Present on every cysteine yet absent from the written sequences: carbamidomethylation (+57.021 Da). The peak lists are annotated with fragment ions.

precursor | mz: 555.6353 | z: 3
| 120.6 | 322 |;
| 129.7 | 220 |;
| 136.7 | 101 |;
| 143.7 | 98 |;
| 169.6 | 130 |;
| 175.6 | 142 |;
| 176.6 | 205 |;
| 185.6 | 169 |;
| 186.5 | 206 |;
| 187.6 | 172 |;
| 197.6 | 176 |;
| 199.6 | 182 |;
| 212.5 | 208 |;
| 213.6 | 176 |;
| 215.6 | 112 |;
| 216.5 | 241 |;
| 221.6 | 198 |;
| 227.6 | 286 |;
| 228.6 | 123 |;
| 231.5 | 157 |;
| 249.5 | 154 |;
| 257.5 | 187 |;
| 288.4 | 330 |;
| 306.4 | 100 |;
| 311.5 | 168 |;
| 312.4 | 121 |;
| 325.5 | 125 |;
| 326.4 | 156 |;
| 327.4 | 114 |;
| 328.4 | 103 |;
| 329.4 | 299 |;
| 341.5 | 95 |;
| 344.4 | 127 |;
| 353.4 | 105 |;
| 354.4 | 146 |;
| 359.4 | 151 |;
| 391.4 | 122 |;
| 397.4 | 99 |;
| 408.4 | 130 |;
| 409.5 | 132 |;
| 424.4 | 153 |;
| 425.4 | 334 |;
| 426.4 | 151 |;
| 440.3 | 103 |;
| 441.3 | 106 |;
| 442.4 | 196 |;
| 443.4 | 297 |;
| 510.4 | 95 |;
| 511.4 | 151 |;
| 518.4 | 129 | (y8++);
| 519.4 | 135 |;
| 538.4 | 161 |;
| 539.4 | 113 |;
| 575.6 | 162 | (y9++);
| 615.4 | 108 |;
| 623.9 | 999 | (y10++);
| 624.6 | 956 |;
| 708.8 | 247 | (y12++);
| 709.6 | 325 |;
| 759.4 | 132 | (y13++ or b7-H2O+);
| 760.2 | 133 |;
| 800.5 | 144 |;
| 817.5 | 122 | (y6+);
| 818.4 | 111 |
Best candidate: FTGIPNFAPELFRR
Estimated confidence: confident
Chemical formula: C79H117N21O19 | Calculated mass: 1663.8835 Da | Precursor error: +0.4 ppm | Explained intensity: 15% | Bonds covered: 5 of 13 | Protein's organism: Escherichia coli | Precursor neutral mass: 1663.884 Da | Order not shown by the fragments: F1-T2, G3-I4, F7-A8, P9-R14

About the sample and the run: Biological source: Escherichia coli. Sample details: material: cell pellet; medium: Mueller-Hinton II broth; time: overnight culture. Proteolysis was carried out with trypsin. Fragment spectra were generated by HCD and measured on Orbitrap Fusion Lumos. Fragment tolerance: 0.5 m/z.